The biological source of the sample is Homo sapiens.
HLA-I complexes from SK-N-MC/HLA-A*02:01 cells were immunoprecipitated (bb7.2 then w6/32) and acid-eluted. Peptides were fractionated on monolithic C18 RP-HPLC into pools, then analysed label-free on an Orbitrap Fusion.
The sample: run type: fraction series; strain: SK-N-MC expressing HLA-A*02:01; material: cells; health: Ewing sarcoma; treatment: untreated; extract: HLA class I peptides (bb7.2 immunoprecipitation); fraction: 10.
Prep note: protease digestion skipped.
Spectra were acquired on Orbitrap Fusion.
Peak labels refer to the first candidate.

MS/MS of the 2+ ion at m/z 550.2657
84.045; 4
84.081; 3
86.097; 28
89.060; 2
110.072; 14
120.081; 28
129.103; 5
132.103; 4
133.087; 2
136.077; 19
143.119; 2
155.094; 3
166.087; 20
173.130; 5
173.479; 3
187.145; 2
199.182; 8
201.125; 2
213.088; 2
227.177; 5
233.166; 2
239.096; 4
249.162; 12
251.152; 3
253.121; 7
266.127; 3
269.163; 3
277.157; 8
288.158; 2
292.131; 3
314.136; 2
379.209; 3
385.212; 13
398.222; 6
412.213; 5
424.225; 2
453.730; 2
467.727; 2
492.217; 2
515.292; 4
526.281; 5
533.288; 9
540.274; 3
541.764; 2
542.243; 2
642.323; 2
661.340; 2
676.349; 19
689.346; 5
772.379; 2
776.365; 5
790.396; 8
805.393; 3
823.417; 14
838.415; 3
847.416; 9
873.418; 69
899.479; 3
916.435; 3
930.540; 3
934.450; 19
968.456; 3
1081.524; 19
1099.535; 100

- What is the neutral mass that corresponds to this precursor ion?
  A neutral mass of 1098.517 Da follows from (m/z − 1.00728) × 2.

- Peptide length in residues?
  The peptide has 9 residues.

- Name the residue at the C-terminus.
  That is phenylalanine (F).

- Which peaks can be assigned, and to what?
  166.09 = y1; 253.12 = y2; 398.22 = b3; 526.28 = b4; 689.35 = b5; 790.40 = b6; 847.42 = b7; 934.45 = b8; 467.73 = b8²⁺; 292.13 = y3-H2O; 772.38 = b6-H2O; 916.44 = b8-H2O; 233.17 = a2; 1099.54 = p; 379.21 = internal-LHQ; 84.05 = imm. Q-NH3; 86.10 = imm. L/I; 110.07 = imm. H; 120.08 = imm. F; 136.08 = imm. Y

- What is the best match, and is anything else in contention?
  {"FLHQYTGSF": 0.99}